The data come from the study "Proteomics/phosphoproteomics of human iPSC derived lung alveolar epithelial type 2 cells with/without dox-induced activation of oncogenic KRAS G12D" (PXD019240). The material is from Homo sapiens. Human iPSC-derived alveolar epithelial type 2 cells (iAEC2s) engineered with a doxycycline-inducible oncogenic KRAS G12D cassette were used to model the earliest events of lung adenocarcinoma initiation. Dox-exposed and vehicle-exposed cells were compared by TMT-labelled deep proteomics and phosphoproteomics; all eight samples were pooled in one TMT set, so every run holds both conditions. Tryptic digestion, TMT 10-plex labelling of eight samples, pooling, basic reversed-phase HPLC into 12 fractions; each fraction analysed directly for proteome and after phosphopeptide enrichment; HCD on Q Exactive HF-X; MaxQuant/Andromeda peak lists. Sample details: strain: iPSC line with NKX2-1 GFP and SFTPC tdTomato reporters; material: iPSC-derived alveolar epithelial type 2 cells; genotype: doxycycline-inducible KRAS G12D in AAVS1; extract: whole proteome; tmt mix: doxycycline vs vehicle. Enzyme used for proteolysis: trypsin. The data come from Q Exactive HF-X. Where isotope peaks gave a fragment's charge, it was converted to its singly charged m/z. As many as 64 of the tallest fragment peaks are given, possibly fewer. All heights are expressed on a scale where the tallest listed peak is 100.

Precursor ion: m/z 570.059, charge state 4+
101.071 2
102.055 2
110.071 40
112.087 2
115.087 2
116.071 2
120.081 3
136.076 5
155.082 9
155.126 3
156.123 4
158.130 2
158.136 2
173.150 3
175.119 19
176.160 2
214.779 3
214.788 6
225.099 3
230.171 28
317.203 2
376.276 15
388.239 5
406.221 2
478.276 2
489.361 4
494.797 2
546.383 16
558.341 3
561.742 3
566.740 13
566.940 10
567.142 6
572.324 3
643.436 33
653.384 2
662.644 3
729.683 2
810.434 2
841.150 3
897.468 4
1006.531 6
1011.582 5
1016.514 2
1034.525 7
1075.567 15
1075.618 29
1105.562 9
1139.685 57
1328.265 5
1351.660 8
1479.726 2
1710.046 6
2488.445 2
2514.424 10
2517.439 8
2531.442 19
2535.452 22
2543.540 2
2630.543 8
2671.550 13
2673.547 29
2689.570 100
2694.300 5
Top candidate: (tmt)-SAPSTHSHAYTQHPGIK(tmt)
Confidence: 99%
Modified residues: a TMT 6/10/11-plex tag on the N-terminus and a TMT 6/10/11-plex tag on K17; Chemical formula: C95[13C]8H159N27[15N]2O29; Matched intensity: 30%; Bonds covered: 11 of 16; Organism: Homo sapiens; Stretches of unproven order: P3-S4, T5-H6, Y10-H13
Annotated peaks:
- 101.071: imm Q
- 110.071: imm H
- 136.076: imm Y
- 230.171: whole tag
- 317.203: b1
- 376.276: y1
- 388.239: b2
- 489.361: y2
- 546.383: y3
- 572.324: b4
- 643.436: y4
- 810.434: b6
- 897.468: b7
- 1006.531: a8
- 1016.514: b8-H2O
- 1034.525: b8
- 1105.562: b9
- 1351.660: b11-H2O
- 1479.726: b12-H2O